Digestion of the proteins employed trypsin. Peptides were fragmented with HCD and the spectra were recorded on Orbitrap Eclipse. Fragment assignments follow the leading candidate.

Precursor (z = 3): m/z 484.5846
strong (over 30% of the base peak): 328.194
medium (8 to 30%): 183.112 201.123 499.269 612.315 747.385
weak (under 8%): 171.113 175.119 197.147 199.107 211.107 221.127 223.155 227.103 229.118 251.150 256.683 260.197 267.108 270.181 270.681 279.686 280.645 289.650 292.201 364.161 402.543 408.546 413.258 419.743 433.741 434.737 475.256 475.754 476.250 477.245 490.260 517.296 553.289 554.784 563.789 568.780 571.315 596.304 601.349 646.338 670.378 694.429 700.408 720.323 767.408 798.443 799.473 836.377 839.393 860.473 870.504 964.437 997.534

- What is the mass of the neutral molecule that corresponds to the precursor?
  A neutral mass of 1450.732 Da follows from (m/z − 1.00728) × 3.

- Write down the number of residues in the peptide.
  Residue count: 12.

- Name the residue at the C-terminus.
  K (lysine).

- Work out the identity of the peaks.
  a2 201.123; y10^2 612.315; y8^2 499.269; y6 747.385; y10^3 408.546; internal PEH 364.161; y7 860.473; y5 646.338; y4 517.296; y8 997.534; b2-H2O 211.107; internal PEHI 477.245; y2 260.197; y9-H2O^2 554.784; b2 229.118; y9^2 563.789; y8-H2O^2 490.260

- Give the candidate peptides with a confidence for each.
  EVPEHITEEQLK [0.99]